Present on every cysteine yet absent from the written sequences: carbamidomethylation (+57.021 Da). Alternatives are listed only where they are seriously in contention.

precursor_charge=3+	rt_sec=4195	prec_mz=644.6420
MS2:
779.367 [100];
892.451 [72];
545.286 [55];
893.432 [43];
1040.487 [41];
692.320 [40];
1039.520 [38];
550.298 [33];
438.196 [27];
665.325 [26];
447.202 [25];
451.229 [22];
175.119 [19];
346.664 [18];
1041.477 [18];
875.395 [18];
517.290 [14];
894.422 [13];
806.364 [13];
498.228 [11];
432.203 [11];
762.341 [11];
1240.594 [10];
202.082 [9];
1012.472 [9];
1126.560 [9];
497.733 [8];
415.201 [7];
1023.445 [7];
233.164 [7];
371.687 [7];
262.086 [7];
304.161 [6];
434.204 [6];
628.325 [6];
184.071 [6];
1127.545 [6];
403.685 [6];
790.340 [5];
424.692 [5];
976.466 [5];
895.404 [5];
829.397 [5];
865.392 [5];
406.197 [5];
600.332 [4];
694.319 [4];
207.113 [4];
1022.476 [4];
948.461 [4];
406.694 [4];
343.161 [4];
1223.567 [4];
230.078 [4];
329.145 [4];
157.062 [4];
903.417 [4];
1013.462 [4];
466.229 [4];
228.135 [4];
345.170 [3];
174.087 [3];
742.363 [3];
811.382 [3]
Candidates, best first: {"RGMSIM[Oxidation]NSFINDVFER": "confident"}
Monoisotopic mass: 1930.9030 Da | Error: +0.6 ppm | Share of listed intensity explained: 72% | Backbone bonds with an ion: 13 of 15 | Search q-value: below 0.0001 | From protein: Histone H2B (Esi_0037_0094, D7FWI8) | Protein positions: 49-64 | Species: Ectocarpus siliculosus | Measured neutral mass: 1930.904 Da
Peak assignments: 779.37 y6, 892.45 y7, 545.29 b5, 692.32 b6, 1039.52 y8, 550.30 y4, 438.20 b8-H2O++, 665.33 y5, 447.20 b8++, 451.23 y3, 175.12 y1, 346.66 b6++, 517.29 a5, 806.36 b7, 432.20 b4, 762.34 y6-NH3, 1240.59 y10, 202.08 NS internal, 1126.56 y9, 1023.45 b9-NH3, 262.09 M[Oxidation]N internal, 304.16 y2, 434.20 y3-NH3, 628.33 b6-CH4SO, 184.07 NS-H2O internal, 403.69 b7++, 976.47 b9-CH4SO, 829.40 b8-CH4SO, 694.32 y11++, 343.16 IND internal, 1223.57 y10-NH3, 230.08 ND internal, 329.15 NDV internal, 228.14 IN internal, 345.17 b3, 174.09 NS-CO internal, 742.36 b7-CH4SO

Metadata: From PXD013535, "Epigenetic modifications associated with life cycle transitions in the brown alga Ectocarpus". Organism: Ectocarpus siliculosus. Sample conditions: strain: Ec32; material: histones from isolated nuclei; extract: acid-extracted histones, SDS-PAGE gel band, protease digest. Enzyme: trypsin. Spectra were recorded on Q Exactive HF-X using HCD fragmentation.